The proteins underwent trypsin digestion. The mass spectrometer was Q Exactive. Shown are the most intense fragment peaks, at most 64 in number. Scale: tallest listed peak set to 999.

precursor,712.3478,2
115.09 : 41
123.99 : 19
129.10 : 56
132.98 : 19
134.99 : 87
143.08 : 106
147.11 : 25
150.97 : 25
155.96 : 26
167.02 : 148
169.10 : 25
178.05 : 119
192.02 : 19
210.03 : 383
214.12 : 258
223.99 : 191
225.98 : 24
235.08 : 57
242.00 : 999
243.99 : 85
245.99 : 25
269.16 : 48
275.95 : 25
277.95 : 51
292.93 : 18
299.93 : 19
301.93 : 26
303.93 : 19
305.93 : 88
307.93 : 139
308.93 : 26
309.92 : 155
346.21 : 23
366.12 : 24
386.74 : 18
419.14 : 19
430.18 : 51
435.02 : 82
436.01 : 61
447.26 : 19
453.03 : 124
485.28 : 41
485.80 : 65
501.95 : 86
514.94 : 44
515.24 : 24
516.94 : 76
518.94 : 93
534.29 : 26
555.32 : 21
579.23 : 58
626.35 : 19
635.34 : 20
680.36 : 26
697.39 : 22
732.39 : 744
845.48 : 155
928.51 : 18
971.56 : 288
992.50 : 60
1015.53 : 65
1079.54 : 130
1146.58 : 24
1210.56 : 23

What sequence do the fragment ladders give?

Precursor m/z 712.3478, charge 2+, neutral mass 1422.681 Da.

y ions read from the C-terminal end; the starting point is water plus a proton (19.018):
y1 147.11: +128.09 = K
y ion 346.21: +199.10 = possibly A + Q
y ion 447.26: +101.05 = T
y ion 534.29: +87.03 = S
y ion 635.34: +101.05 = T
y ion 732.39: +97.05 = P
y ion 845.48: +113.09 = L/I
y ion 992.50: +147.02 = M(+15.99)
y ion 1079.54: +87.04 = S
From the last y ion to the whole peptide (MH+): 344.15 = a gap that this step does not resolve

b series from the N-terminal end, starting value H+ (1.007):
b2 143.08: +142.07 = a gap consistent with A + A
b3 214.12: +71.04 = A
b ion 579.23: +365.11 = a gap that this step does not resolve

Given the precursor mass, the b ion at 214.12 and the y ion at 1079.54 break bonds that are 131.04 apart: M

Reading, N- to C-terminus: [gap 142.07]AMSM[+15.9949]LPTST[gap 199.10]K (unresolved stretches are given as masses). I and L are not distinguished.

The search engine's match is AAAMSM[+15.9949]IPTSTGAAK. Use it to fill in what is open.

AA weighs 142.074, for the gap of 142.07.
GAA weighs 199.096, for the gap of 199.10.
Whole peptide: calculated 1422.685 Da, measured 1422.681.

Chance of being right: 0.99
Fragment matches:
| m/z | ion |
|---|---|
| 115.09 | a_2 |
| 129.10 | y_1-H2O |
| 143.08 | b_2 |
| 147.11 | y_1 |
| 214.12 | b_3 |
| 346.21 | y_4 |
| 366.12 | int MSM[+15.9949] |
| 447.26 | y_5 |
| 534.29 | y_6 |
| 579.23 | b_6 |
| 635.34 | y_7 |
| 680.36 | precursor-CH4SO^2+ |
| 732.39 | y_8 |
| 845.48 | y_9 |
| 928.51 | y_10-CH4SO |
| 992.50 | y_10 |
| 1079.54 | y_11 |